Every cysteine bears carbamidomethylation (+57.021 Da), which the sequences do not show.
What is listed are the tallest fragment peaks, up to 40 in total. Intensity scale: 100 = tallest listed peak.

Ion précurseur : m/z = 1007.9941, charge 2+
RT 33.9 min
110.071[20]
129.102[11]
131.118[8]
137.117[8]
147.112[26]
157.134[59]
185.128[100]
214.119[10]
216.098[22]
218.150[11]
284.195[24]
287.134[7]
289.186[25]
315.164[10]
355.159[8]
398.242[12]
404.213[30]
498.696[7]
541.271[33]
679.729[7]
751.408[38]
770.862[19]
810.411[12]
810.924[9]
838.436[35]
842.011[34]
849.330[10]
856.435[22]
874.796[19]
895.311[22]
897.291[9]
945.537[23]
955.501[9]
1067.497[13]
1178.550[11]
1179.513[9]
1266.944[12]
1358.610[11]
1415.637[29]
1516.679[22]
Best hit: ALVNTTGYQNDSPLHDAAK (very high, 99%)
Mods: none; Formula: C86H135N25O31; Calculated monoisotopic mass: 2013.9756 Da; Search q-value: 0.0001; Taxon: Homo sapiens; Stretches of unproven order: A1-L2, Y8-Q9, N10-D11, P13-L14
Peak labels:
110.071[20] [immonium H]
129.102[11] [y1-H2O]
131.118[8] [?]
137.117[8] [?]
147.112[26] [y1]
157.134[59] [a2]
185.128[100] [b2]
214.119[10] [int(VN)]
216.098[22] [int(NT)]
218.150[11] [y2]
284.195[24] [b3]
287.134[7] [?]
289.186[25] [y3]
315.164[10] [int(VNT)]
355.159[8] [?]
398.242[12] [b4]
404.213[30] [y4]
498.696[7] [?]
541.271[33] [y5]
679.729[7] [?]
751.408[38] [y7]
770.862[19] [?]
810.411[12] [?]
810.924[9] [?]
838.436[35] [y8]
842.011[34] [?]
849.330[10] [?]
856.435[22] [?]
874.796[19] [?]
895.311[22] [?]
897.291[9] [?]
945.537[23] [?]
955.501[9] [?]
1067.497[13] [y10]
1178.550[11] [y11-NH3]
1179.513[9] [?]
1266.944[12] [?]
1358.610[11] [y12]
1415.637[29] [y13]
1516.679[22] [y14]

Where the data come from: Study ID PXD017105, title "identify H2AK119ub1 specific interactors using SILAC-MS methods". The sample analysed here came from Homo sapiens. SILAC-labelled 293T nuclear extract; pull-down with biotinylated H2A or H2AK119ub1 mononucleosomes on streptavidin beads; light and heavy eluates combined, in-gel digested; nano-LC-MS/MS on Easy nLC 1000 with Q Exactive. The sample: strain: HEK293T; material: nuclear extract pull-down; extract: mononucleosome pull-down, in-gel digest; bait: H2AK119ub1 mononucleosome and unmodified H2A mononucleosome mixed. Peptides were produced with trypsin as the protease. Setup: Q Exactive, HCD.